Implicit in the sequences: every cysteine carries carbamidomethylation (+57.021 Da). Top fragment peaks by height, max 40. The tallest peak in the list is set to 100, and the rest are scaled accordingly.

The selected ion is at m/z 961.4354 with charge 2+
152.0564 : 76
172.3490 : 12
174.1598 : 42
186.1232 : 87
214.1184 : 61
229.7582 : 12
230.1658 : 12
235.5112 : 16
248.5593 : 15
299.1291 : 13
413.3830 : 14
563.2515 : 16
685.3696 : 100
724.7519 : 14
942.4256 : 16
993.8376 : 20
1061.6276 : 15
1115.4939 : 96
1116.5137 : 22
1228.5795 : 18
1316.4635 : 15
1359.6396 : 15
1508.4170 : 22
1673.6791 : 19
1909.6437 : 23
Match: NVYADMLGEEN[+0.9840]AYLYR - 90%
Modified residues: deamidation on N11
Molecular formula: C85H124N20O29S
Precursor mass error: -0.1 ppm
Bonds covered: 5 of 15
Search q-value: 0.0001
Neutral mass: 1920.856 Da
Annotation:
mz,ion
685.3696,y5
1115.4939,y9
1228.5795,y10
1359.6396,y11
214.1184,b2
563.2515,b5
186.1232,a2

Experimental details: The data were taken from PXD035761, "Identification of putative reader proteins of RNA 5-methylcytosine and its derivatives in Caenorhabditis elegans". Sampled organism(s): Caenorhabditis elegans. The digesting enzyme was trypsin. Spectra from Q Exactive. Peaks come from MaxQuant's processed lists, in which most multiply charged fragments are given as 1+.